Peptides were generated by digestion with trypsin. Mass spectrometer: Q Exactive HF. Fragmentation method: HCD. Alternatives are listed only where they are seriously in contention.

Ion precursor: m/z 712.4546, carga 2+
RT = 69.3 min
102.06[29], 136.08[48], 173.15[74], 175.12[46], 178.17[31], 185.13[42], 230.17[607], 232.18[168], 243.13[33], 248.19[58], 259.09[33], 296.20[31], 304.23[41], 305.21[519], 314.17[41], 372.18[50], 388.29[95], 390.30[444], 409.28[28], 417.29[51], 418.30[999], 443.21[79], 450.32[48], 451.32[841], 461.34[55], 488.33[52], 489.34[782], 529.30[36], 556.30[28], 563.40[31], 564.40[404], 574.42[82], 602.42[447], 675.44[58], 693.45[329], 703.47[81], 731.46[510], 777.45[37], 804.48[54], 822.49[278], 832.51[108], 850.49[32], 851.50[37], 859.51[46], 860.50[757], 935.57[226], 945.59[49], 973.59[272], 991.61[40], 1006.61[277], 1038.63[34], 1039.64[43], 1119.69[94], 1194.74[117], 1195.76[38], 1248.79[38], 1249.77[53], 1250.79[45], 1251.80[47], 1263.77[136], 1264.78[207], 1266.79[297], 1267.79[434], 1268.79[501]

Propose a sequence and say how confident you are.
(tmtpro)-LALEEIK(tmtpro), very high

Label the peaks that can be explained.
y1 451.32
y2 564.40
y3 693.45
y4 822.49
y5 935.57
y6 1006.61
b1 418.30
b2 489.34
b3 602.42
b4 731.46
b5 860.50
b6 973.59
y3-18 675.44
y4-18 804.48
a1 390.30
a2 461.34
a3 574.42
a4 703.47
a5 832.51
a6 945.59
AL internal 185.13
LE internal 243.13
EE internal 259.09
ALE internal 314.17
LEE internal 372.18
ALEE internal 443.21
E immonium 102.06
whole tag 305.21

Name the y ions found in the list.
y1, y2, y3, y4, y5 and y6.

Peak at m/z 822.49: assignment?
m/z 822.49 is labelled y4, which refers to the last 4 residues (EEIK), charge 1+.